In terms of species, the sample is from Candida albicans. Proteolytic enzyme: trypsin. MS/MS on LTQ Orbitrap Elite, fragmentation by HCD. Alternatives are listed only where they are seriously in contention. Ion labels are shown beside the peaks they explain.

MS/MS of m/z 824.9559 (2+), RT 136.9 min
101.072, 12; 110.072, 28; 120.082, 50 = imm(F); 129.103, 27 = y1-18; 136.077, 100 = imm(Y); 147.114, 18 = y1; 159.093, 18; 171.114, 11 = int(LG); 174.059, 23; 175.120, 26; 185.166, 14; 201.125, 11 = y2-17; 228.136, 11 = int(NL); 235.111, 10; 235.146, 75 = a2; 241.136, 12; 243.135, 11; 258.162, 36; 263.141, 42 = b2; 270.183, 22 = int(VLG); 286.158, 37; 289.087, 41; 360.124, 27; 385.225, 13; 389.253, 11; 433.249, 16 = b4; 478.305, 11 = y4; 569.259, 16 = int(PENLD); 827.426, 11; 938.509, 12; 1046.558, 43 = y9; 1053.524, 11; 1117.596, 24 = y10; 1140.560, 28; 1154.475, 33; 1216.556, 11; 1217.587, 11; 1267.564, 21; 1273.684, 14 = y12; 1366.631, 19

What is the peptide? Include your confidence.
YVLGVAPENLDLFAK (prob. 99%)

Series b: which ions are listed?
b2 and b4.

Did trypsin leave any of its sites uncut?
No missed sites.

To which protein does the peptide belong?
Phosphoribosylformylglycinamidine synthase (ADE6, Q59MZ5), residues 608 to 622.

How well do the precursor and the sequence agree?
Calc. m/z 824.9509, error +6.1 ppm.